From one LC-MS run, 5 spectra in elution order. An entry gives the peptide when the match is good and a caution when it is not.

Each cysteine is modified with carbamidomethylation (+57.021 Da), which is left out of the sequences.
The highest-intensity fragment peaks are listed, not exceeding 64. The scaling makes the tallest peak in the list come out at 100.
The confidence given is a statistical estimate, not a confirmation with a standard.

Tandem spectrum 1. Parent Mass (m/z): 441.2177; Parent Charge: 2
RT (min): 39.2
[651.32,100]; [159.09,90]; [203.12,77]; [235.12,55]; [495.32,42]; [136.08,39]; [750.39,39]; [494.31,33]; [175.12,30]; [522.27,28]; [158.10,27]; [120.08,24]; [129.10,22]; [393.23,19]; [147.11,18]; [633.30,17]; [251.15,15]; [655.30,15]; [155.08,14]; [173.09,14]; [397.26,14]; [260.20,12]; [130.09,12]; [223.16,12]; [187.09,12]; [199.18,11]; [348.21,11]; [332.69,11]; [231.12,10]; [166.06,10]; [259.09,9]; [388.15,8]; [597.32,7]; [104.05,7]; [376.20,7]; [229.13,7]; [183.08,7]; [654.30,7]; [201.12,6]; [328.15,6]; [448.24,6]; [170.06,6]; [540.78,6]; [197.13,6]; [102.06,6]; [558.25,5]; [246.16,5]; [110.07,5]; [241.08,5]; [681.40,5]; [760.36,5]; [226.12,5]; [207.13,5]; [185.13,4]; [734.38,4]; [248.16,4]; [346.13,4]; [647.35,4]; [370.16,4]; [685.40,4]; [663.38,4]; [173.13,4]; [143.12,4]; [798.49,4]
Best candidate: MVEEFAR
Confidence in the match: 99%
Other possibilities: none found
Mods: none
Calculated monoisotopic mass: 880.4113 Da
Backbone bonds with an ion: 6 of 6
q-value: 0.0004
Order not shown by the fragments: none
What each peak is: 102.06 Imm-E | 104.05 Imm-M | 120.08 Imm-F | 175.12 y1 | 203.12 a2 | 229.13 y2-NH3 | 231.12 b2 | 246.16 y2 | 376.20 y3-NH3 | 393.23 y3 | 522.27 y4 | 633.30 y5-H2O | 651.32 y5 | 750.39 y6

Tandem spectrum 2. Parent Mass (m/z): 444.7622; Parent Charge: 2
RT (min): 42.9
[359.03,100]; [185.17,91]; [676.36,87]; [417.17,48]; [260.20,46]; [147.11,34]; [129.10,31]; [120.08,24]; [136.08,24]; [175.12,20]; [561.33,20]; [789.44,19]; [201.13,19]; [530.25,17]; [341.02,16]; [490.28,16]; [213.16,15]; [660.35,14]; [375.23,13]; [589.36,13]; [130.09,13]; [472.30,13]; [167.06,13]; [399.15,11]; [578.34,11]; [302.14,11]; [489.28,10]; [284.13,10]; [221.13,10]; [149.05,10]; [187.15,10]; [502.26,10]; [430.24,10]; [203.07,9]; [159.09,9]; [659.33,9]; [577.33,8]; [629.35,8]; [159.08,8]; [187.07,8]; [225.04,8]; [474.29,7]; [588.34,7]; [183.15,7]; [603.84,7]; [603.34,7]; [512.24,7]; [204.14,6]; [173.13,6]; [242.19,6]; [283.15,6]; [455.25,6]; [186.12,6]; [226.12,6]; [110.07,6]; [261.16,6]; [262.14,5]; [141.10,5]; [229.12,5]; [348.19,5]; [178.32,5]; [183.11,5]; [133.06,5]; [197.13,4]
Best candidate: TAKNVEVK
Confidence in the match: 55%
Other possibilities: none found
What each peak is: 129.10 y1-H2O | 130.09 y1-NH3 | 147.11 y1 | 375.23 y3 | 474.29 y4 | 588.34 y5

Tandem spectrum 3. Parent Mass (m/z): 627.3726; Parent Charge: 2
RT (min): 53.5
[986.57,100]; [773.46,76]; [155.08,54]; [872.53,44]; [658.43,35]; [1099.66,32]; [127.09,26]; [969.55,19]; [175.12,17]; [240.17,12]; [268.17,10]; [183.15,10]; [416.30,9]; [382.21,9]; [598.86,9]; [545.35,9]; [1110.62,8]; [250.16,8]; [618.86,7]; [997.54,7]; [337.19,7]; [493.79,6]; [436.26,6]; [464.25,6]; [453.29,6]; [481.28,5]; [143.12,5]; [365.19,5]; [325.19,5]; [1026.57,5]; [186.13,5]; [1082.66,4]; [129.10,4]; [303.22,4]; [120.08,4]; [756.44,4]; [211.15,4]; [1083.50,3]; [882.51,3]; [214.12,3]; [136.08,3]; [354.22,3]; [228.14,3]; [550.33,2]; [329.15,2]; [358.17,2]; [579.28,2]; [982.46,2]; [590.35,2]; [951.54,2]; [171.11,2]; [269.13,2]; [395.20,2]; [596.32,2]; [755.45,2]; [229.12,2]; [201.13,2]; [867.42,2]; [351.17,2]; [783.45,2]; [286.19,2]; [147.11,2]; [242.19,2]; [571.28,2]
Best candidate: GPINVDLELKR
Confidence in the match: 99%
Other possibilities: none found
Mods: none
Calculated monoisotopic mass: 1252.7139 Da
Backbone bonds with an ion: 10 of 10
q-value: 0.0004
Order not shown by the fragments: none
What each peak is: 127.09 a2 | 155.08 b2 | 175.12 y1 | 183.15 internal PI-CO | 186.13 internal NV-CO | 201.13 internal DL-CO | 211.15 internal PI | 214.12 internal NV | 228.14 internal IN | 229.12 internal DL | 240.17 a3 | 242.19 internal LK | 250.16 b3-H2O | 268.17 b3 | 286.19 y2-NH3 | 303.22 y2 | 325.19 internal PIN | 329.15 internal NVD | 354.22 a4 | 358.17 internal DLE | 365.19 b4-NH3 | 382.21 b4 | 416.30 y3 | 453.29 a5 | 464.25 b5-NH3 | 481.28 b5 | 493.79 y8++ | 545.35 y4 | 550.33 y9++ | 579.28 b6-NH3 | 590.35 y10-NH3++ | 596.32 b6 | 598.86 y10++ | 618.86 precursor-NH3++ | 658.43 y5 | 755.45 y6-H2O | 773.46 y6 | 872.53 y7 | 969.55 y8-NH3 | 986.57 y8 | 1099.66 y9

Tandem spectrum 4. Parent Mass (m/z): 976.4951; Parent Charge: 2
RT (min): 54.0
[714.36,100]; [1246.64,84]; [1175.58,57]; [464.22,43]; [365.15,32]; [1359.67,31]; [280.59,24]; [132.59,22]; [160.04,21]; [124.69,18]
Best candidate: SYNVEIAGFKEPGAAENR
Confidence in the match: 90%
Other possibilities: none found
Mods: none
Calculated monoisotopic mass: 1950.9436 Da
Backbone bonds with an ion: 5 of 17
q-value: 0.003
Order not shown by the fragments: S1-N3, E5-I6, G8-E11, P12-R18
What each peak is: 365.15 b3 | 464.22 b4 | 714.36 y7 | 1175.58 y11 | 1246.64 y12

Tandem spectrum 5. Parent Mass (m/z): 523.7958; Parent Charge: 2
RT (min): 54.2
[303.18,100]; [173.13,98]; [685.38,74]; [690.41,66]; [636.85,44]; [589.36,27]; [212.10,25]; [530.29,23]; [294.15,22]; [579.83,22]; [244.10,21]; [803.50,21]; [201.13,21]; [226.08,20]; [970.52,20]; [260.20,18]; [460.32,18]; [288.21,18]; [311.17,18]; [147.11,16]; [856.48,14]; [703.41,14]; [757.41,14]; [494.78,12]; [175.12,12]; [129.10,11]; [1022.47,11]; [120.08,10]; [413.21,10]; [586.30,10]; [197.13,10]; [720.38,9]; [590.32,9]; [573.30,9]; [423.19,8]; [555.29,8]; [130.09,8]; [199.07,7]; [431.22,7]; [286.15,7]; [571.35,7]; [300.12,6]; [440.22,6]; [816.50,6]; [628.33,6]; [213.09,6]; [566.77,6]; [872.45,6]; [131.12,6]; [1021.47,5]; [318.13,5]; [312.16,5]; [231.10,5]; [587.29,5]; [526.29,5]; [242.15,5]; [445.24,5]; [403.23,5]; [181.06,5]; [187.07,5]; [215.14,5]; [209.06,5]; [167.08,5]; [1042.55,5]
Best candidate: ENLTESLLK
Confidence in the match: 99%
Other possibilities: none found
Mods: none
Calculated monoisotopic mass: 1045.5655 Da
Backbone bonds with an ion: 6 of 8
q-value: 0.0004
Order not shown by the fragments: E1-N2, S6-L7
What each peak is: 129.10 y1-H2O | 130.09 y1-NH3 | 147.11 y1 | 226.08 b2-H2O | 244.10 b2 | 260.20 y2 | 300.12 internal TES-H2O | 318.13 internal TES | 431.22 internal LTES | 440.22 b4-H2O | 460.32 y4 | 571.35 y5-H2O | 589.36 y5 | 690.41 y6 | 803.50 y7

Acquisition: Enzyme: trypsin. Acquisition details: instrument Orbitrap Fusion Lumos, fragmentation HCD.